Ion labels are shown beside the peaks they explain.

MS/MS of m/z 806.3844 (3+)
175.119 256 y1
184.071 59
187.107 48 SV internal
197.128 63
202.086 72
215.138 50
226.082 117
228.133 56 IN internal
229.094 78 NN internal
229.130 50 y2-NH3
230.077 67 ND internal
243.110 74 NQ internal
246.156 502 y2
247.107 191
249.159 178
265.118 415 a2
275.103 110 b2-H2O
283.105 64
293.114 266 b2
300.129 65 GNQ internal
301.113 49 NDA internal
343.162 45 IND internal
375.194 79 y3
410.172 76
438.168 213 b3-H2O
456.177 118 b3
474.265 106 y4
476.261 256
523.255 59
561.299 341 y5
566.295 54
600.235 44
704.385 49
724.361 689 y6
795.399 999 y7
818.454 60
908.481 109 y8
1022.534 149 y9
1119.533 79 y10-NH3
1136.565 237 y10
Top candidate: EYYINDAGNQINNLAYSVEAR
Confidence: 0.99
Could also be: n/a
Modifications: none; Molecular formula: C105H157N29O37; Error: +0.8 ppm; From protein: Arginine--tRNA ligase (argS, A0A0B6AMU3); Taxon: Priestia megaterium; Precursor neutral mass: 2416.131 Da; Residues the ladder does not order: E1-Y2, I4-I11

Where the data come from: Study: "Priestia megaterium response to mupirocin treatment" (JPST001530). The sample comes from Priestia megaterium NBRC 15308 = ATCC 14581. Proteins were subjected to digestion with trypsin. The mass spectrometer used for acquisition was Q Exactive.